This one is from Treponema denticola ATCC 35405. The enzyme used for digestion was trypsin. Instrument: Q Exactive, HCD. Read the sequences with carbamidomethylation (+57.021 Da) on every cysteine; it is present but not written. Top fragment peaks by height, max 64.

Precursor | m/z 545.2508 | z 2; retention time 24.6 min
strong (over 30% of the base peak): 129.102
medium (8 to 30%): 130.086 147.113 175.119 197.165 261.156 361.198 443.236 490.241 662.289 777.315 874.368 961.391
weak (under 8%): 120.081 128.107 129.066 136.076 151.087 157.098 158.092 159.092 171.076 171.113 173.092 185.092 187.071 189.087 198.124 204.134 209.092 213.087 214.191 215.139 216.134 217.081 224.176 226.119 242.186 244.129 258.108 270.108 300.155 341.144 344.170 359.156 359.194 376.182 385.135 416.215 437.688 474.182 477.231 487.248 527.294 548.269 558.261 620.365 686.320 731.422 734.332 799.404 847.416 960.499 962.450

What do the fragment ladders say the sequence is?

Converting the precursor at m/z 545.2508 (2+) to neutral mass gives 1088.487 Da.

y ions: C-terminus first, starting mass water plus a proton (19.018):
y1 175.119: +156.101 = R
y2 361.198: +186.079 = W
y3 490.241: +129.043 = E
y5 662.289: +172.048 = possibly D + G (order not shown)
y6 777.315: +115.026 = D
y7 874.368: +97.053 = P
y8 961.391: +87.023 = S
MH+ - last y ion: 128.10 = K

Sequence with mass gaps: KSPD(172.048 Da)EWR.

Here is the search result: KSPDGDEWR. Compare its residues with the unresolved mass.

- GD: calculated 172.048, observed 172.048
Calculated mass 1088.489 Da; observed 1088.487 Da.

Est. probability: 0.99
Fragment annotation:
175.119  y1
361.198  y2
490.241  y3
662.289  y5
777.315  y6
874.368  y7
437.688  y7^2+
961.391  y8
216.134  b2
158.092  y1-NH3
344.170  y2-NH3
198.124  b2-H2O
270.108  int PDG
385.135  int PDGD
159.092  imm W